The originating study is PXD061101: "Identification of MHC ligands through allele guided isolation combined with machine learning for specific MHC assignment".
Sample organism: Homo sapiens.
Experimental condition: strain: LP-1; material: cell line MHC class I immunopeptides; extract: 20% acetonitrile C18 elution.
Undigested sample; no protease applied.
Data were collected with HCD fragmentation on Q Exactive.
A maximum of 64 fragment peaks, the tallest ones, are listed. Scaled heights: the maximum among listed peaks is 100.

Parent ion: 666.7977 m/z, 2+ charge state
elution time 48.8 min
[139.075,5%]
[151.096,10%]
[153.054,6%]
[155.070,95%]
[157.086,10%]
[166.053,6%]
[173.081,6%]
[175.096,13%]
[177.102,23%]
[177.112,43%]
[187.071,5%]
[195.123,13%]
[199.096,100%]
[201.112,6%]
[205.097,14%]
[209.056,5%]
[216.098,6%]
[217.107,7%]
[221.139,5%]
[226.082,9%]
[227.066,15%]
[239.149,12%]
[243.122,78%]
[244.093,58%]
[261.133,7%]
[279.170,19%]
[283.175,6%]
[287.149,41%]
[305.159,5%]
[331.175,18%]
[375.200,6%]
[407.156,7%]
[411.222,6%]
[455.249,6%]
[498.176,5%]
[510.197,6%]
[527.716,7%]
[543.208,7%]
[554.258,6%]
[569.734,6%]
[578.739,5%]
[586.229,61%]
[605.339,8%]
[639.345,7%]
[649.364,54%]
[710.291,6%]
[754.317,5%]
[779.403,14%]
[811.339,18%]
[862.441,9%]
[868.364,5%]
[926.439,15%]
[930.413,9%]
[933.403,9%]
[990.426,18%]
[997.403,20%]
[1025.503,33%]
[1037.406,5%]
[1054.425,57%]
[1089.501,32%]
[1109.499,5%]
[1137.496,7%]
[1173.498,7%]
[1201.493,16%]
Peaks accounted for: y(2) = 279.170 | y(7) = 779.403 | y(8) = 926.439 | y(9) = 1089.501 | b(2) = 244.093 | b(3) = 407.156 | b(5) = 710.291 | b(6) = 811.339 | b(7) = 868.364 | b(8) = 997.403 | b(9) = 1054.425 | b(9)(2+) = 527.716 | b(10) = 1201.493 | y(8)-CH4SO = 862.441 | y(9)-CH4SO = 1025.503 | b(2)-H2O = 226.082 | b(2)-NH3 = 227.066 | b(8)-CH4SO = 933.403 | b(9)-CH4SO = 990.426 | b(9)-NH3 = 1037.406 | b(10)-CH4SO = 1137.496 | a(2) = 216.098 | a(10) = 1173.498
Peptide: DQYM(ox)RTGEGFL (confident)
Mods: oxidation on M4; Matched intensity: 35%; Backbone bonds with an ion: 9 of 10; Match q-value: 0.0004; Residues the ladder does not order: D1-Q2